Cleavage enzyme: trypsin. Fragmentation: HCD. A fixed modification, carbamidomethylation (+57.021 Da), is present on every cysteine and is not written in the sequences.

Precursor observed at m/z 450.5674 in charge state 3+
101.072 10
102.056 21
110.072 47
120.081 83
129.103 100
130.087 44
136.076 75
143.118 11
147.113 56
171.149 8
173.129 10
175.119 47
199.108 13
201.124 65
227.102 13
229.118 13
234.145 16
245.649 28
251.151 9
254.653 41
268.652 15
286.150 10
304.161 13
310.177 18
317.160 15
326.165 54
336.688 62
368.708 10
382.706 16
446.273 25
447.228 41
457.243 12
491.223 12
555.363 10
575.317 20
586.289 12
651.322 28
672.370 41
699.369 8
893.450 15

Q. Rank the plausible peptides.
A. ERLHDIEFYK
Assignment confidence: firm

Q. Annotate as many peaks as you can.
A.
102.056 → a1
110.072 → imm(H)
120.081 → imm(F)
129.103 → y1-H2O
130.087 → y1-NH3
136.076 → imm(Y)
147.113 → y1
201.124 → internal DI-CO
229.118 → internal DI
251.151 → internal LH
268.652 → b4(2+)
286.150 → b2
310.177 → y2
317.160 → b5-H2O(2+)
326.165 → b5(2+)
382.706 → b6(2+)
447.228 → b7(2+)
457.243 → y3
586.289 → y4
651.322 → b5
699.369 → y5
893.450 → b7

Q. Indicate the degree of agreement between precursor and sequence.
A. The error is +2.1 ppm, given a calculated m/z of 450.5665.

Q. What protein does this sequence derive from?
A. Girdin (CCDC88A, Q3V6T2), residues 334 to 343.